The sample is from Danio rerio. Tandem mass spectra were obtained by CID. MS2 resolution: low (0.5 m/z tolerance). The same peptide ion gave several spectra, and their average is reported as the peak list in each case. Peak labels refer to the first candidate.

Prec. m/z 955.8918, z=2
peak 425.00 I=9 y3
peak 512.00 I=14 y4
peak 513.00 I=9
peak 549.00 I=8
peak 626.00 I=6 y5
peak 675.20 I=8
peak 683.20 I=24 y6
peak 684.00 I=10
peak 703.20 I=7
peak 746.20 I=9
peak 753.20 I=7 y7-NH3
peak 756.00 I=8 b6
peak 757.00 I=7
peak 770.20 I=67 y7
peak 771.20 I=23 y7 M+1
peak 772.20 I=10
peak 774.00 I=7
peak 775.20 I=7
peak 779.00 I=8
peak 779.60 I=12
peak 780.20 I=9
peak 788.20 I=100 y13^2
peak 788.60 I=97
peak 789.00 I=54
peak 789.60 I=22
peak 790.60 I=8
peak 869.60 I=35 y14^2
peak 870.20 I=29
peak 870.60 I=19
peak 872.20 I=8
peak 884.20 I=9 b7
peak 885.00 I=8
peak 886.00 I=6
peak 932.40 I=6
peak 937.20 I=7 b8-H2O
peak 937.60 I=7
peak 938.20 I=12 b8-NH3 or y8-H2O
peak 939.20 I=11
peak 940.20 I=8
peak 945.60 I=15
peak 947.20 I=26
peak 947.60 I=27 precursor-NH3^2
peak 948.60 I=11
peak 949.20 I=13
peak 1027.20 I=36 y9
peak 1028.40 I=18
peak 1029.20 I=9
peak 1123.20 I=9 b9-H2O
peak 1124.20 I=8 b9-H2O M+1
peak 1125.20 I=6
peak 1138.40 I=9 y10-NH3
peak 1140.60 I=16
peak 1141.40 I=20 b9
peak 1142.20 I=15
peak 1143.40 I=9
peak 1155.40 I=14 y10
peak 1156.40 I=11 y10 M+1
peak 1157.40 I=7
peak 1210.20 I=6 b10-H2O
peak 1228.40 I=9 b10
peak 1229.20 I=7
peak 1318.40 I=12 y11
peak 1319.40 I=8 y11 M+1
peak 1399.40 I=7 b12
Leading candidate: GDYPC[Carbamidomethyl]YQAWSGNSSYR
Estimated confidence: 99%
Runners-up: n/a
Modifications: carbamidomethylation on C5; Elemental formula: C83H111N23O28S; Monoisotopic mass: 1909.7690 Da; Backbone bonds with an ion: 10 of 15